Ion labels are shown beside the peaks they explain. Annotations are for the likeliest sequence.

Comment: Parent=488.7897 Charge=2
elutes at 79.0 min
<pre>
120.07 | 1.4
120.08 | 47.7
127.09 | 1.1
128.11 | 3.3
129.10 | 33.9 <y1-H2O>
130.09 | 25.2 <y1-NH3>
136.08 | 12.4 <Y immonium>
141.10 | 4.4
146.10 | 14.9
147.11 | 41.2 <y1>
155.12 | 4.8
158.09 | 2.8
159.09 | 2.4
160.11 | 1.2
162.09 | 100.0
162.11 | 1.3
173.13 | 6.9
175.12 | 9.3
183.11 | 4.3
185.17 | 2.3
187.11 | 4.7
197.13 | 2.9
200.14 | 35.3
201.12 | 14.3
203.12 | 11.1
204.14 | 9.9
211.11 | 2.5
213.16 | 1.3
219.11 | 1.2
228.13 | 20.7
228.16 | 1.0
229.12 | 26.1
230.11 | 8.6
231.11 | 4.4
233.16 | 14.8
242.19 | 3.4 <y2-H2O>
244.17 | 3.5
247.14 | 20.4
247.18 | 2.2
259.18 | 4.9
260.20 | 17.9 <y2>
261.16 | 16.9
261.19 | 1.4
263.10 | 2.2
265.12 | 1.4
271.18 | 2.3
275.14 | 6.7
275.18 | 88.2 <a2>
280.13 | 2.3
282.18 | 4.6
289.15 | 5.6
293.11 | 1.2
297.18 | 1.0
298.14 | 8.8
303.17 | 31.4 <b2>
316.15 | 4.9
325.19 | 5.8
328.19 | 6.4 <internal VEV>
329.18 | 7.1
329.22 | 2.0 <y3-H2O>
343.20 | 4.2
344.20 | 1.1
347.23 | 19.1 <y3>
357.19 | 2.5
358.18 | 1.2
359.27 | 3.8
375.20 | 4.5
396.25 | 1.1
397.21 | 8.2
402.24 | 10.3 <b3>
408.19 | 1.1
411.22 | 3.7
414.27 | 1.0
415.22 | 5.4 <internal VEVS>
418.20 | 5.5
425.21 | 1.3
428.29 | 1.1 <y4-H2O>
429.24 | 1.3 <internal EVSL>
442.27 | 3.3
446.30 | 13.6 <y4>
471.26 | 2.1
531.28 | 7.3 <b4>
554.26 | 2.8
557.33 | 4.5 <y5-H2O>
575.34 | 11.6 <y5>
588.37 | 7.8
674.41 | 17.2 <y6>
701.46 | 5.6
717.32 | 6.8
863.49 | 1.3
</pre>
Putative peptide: (+26.02)-LYVEVSLK
Estimated confidence: very likely
Theoretical neutral mass: 975.5641 Da | Error: +0.8 ppm | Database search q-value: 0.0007 | Protein's organism: Treponema denticola | Observed mass: 975.565 Da

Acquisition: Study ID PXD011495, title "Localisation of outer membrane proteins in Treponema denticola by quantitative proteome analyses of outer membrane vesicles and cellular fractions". Sample origin: Treponema denticola ATCC 35405. Sample details: strain: ATCC 35405. The digestion used trypsin. Fragment spectra were generated by HCD and measured on Q Exactive.